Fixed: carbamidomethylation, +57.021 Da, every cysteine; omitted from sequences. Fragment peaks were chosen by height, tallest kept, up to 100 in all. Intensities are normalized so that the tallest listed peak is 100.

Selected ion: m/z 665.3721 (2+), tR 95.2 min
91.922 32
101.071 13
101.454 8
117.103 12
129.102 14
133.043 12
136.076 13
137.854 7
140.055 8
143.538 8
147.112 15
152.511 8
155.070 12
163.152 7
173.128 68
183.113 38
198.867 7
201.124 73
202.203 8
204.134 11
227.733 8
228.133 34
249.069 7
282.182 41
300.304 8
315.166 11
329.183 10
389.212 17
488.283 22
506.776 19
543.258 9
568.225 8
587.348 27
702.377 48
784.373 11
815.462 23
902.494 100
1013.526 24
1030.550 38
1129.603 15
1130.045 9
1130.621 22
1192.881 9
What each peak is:
ion	m/z
y3 +RVD	389.212
y4 +V	488.283
y5 +V	587.348
y6 +D	702.377
y7 +L	815.462
y8 +S	902.494
y9 +Q	1030.550
y10 +V	1129.603
b2 +VT	201.124
y9-NH3	1013.526
y9-H2O++	506.776
b2-H2O	183.113
b3-H2O	282.182
a2	173.128
int. VQ	228.133
int. VQS	315.166
int. TVQ	329.183
immonium Q	101.071
Likeliest peptide: VTVQSLDVVRVD - 99%
Mods: none; Error: -0.2 ppm; Share of listed intensity explained: 69%; Cleavages seen: 8 of 11; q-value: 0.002; Peptide ends: one end was not made by the enzyme

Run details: Digestion was done with trypsin. Precursors were fragmented using HCD; instrument: Q Exactive.